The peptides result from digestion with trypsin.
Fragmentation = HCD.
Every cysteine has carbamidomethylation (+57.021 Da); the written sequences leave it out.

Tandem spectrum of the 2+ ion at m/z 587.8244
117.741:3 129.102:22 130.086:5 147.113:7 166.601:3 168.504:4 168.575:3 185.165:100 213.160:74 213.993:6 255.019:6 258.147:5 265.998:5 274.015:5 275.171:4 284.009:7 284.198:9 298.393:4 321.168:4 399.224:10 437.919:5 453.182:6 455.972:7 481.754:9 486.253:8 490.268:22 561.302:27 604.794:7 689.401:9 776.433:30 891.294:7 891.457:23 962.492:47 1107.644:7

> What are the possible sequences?
LVADSKASQQK, probability 99%

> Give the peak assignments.
y1-H2O (129.102), y1-NH3 (130.086), y1 (147.113), a2 (185.165), b2 (213.160), y2-NH3 (258.147), y2 (275.171), b3 (284.198), b4 (399.224), y9++ (481.754), b5 (486.253), y4 (490.268), y5 (561.302), y6 (689.401), y7 (776.433), y8 (891.457), y9 (962.492)

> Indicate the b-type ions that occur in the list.
b2, b3, b4 and b5.

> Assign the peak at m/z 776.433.
That peak, m/z 776.433, is y7: the last 7 residues (SKASQQK), charge 1+.

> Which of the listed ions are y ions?
y1, y2, y4, y5, y6, y7, y8 and y9.